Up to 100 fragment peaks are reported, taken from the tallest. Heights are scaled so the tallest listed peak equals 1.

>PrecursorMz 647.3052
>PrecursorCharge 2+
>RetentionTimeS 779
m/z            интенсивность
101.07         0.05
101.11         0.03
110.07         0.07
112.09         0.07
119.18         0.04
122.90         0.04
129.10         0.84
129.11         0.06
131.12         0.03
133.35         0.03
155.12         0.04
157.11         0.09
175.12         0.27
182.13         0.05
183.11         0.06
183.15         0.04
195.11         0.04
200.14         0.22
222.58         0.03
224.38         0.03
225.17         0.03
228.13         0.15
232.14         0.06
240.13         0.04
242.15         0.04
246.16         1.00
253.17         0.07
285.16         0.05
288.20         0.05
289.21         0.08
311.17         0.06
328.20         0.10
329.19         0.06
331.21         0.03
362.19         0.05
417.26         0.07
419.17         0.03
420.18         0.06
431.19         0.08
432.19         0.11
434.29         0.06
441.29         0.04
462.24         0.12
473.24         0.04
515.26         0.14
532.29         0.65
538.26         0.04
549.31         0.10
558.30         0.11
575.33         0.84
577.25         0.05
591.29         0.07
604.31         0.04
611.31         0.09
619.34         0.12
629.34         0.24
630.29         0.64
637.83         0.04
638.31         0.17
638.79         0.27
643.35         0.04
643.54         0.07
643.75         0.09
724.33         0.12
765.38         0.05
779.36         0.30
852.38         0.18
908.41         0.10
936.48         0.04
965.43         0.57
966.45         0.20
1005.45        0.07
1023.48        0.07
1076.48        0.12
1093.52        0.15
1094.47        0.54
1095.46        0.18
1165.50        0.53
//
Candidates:
1. KAEGEGMEMVGR	0.90
PTMs: none; Monoisotopic mass: 1292.5853 Da; Precursor mass error: +8.1 ppm; Bond coverage: 10 of 11; Source protein: Band 7 protein (Amuc_0578, B2UPD8); Protein positions: 360-371
Interpreted peaks: 101.11 = a1 | 112.09 = imm(R-NH3) | 129.11 = imm(R) | 157.11 = y1-H2O | 175.12 = y1 | 182.13 = b2-H2O | 183.11 = b2-NH3 | 200.14 = b2 | 232.14 = y2 | 311.17 = b3-H2O | 329.19 = b3 | 331.21 = y3 | 462.24 = y4 | 591.29 = y5 | 638.79 = p-NH3²⁺ | 779.36 = y7 | 908.41 = y8 | 965.43 = y9 | 1094.47 = y10 | 1165.50 = y11

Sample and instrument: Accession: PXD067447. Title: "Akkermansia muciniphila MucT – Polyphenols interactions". Organism: Akkermansia muciniphila ATCC BAA-835. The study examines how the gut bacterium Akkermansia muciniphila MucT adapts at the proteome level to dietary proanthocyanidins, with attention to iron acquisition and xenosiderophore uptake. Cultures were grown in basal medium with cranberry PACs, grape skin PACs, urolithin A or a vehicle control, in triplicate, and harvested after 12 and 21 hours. Experimental condition: strain: MucT (ATCC BAA-835); material: cells; medium: basal medium; treatment: vehicle control; time: 21 h. Digestion enzyme: trypsin. Spectra were recorded on Orbitrap Exploris 480 using HCD fragmentation.